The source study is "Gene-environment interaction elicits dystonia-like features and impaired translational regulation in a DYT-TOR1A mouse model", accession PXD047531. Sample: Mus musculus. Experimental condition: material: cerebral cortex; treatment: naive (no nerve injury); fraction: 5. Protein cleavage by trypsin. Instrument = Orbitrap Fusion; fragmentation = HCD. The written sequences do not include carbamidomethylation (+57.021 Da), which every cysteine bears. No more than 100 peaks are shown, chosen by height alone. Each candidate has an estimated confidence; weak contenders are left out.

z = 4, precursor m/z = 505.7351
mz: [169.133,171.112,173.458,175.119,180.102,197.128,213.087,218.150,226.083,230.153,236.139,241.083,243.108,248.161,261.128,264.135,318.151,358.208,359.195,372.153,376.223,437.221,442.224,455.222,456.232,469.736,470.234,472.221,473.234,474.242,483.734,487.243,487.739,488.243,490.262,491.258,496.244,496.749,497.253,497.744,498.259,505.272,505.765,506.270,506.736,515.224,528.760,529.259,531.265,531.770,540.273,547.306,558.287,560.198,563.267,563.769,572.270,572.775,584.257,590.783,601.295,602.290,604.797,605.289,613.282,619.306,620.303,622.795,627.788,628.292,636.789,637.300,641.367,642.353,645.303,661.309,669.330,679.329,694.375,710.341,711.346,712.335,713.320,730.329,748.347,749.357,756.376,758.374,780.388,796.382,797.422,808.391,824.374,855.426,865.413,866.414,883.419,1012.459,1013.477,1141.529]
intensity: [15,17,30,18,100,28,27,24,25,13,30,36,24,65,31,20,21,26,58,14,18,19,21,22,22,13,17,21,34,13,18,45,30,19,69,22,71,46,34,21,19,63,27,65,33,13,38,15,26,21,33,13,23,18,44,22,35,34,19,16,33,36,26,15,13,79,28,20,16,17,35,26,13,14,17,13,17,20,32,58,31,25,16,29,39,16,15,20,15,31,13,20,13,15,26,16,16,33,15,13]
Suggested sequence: IM[Oxidation]GFHRPGSGSEEENQTK (0.99)
Mods: oxidation on M2 | Monoisotopic mass: 2018.9116 Da | Mass error: -0.2 ppm | Matched intensity: 39% | Bonds covered: 11 of 17 | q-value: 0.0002 | Precursor neutral mass: 2018.911 Da | Order not shown by the fragments: I1-M2, F4-R6, G8-G10, T17-K18
Labelled peaks: y3-NH3^2 (180.102), b2-CH4SO (197.128), y2-H2O (230.153), y2 (248.161), b2 (261.128), b3 (318.151), y3-H2O (358.208), y3-NH3 (359.195), int. ENQ (372.153), y3 (376.223), y4-NH3 (473.234), y4 (490.262), int. GFHR (498.259), b10^2 (528.760), b10^2 M+1 (529.259), b11-H2O^2 (563.267), b11-H2O^2 M+1 (563.769), b11^2 (572.270), b11^2 M+1 (572.775), b5-H2O (584.257), y5-H2O (601.295), y5-NH3 (602.290), y5 (619.306), b12-H2O^2 (627.788), b12-NH3^2 (628.292), b12^2 (636.789), b6-CH4SO (694.375), y6-H2O (730.329), y6 (748.347), y6 M+1 (749.357), b6 (758.374), b7 (855.426)